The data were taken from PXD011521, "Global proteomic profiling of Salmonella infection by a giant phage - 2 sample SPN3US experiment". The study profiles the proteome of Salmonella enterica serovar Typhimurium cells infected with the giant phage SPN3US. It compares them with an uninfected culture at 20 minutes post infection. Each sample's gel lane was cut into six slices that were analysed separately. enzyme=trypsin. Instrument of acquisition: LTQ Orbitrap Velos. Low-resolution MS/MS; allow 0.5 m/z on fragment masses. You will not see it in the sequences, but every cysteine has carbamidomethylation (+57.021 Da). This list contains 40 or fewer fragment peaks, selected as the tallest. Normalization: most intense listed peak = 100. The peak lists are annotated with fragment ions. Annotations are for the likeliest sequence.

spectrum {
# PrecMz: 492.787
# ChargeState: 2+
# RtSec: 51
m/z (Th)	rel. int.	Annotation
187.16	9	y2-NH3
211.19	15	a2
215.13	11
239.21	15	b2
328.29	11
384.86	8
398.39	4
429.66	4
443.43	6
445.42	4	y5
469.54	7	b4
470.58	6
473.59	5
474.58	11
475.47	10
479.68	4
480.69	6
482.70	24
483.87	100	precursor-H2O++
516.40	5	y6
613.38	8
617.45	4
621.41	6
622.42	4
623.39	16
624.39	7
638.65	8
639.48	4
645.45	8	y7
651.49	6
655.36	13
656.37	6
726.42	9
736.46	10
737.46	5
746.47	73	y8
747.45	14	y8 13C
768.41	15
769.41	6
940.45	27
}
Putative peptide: [Delta:H(2)C(2)]-VLTEAAVAGK - very low
Neutral mass: 983.559 Da